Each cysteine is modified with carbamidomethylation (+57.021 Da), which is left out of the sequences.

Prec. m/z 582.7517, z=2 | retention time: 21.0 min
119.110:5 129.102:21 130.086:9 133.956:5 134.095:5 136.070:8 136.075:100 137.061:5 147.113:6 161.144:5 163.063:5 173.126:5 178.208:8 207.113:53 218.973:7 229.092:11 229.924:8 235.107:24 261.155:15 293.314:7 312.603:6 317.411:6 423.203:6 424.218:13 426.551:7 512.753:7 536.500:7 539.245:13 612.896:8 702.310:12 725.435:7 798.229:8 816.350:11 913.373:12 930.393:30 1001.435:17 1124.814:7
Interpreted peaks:
| m/z | ion |
|---|---|
| 147.113 | y1 +K |
| 261.155 | y2 +N |
| 424.218 | y3 +Y |
| 539.245 | y4 +D |
| 702.310 | y5 +Y |
| 816.350 | y6 +N |
| 930.393 | y7 +N |
| 1001.435 | y8 +A |
| 235.107 | b2 +YA |
| 129.102 | y1-H2O |
| 130.086 | y1-NH3 |
| 913.373 | y7-NH3 |
| 207.113 | a2 |
| 229.092 | internal-NN |
| 136.075 | imm(Y) |
Candidates, best first:
#1 YANNYDYNK (confident)
Elemental formula: C52H69N13O18 | Theoretical neutral mass: 1163.4884 Da | Explained intensity: 71% | Bond coverage: 8 of 8 | Organism: Flavobacterium johnsoniae | Residues the ladder does not order: none

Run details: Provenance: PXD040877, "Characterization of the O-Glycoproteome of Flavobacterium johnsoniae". Taxonomy: Flavobacterium johnsoniae UW101. Sample conditions: strain: UW101; extract: SDS-PAGE gel bands, trypsin digest. Proteins were digested with trypsin. Acquisition was done on Orbitrap Fusion Lumos.